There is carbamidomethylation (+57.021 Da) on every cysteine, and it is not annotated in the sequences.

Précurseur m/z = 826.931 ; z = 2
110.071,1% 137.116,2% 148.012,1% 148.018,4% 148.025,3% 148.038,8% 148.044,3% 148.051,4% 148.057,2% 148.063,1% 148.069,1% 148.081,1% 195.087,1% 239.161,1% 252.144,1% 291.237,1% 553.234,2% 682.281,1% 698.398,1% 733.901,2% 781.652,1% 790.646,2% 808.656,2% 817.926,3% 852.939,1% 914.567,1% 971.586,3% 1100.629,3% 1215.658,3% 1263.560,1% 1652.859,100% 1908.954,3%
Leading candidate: GEDK(+8)DEGPVAEQVK(+8)K(+8) (90%)
Modifications: a heavy SILAC label on K4, a heavy SILAC label on K14 and a heavy SILAC label on K15 | Molecular formula: C50[13C]18H113N13[15N]6O27 | Calculated monoisotopic mass: 1651.8479 Da | Intensity explained: 74% | Bond coverage: 7 of 14 | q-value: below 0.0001 | Taxon: Homo sapiens | Stretches of unproven order: G1-E2, D3-K4, P8-Q12
Matched peaks:
291.237  y2
914.567  y8
971.586  y9
1100.629  y10
1215.658  y11
733.901  y13++
553.234  b5
682.281  b6
1263.560  b12
137.116  y1-H2O
817.926  prec-H2O++
1652.859  prec

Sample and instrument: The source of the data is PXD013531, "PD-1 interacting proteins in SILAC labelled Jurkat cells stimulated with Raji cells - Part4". Material from Homo sapiens was analysed. The study identifies proteins that interact with PD-1 in Jurkat T cells expressing Twin-Strep-tagged PD-1 after contact with SILAC heavy-labelled Raji B cells, expressing or lacking PD-L1, that present the superantigen SEE. Cells were analysed before stimulation and after 2 min of stimulation, in three independent replicates. Experimental condition: strain: Jurkat T cells with heavy-labelled Raji B cells; material: PD-1-OST affinity-purified complexes from cell lysate; extract: Strep-Tactin affinity purification. Enzyme used for proteolysis: trypsin. What were the spectra measured on? Orbitrap Fusion Lumos. Where isotope peaks gave a fragment's charge, it was converted to its singly charged m/z.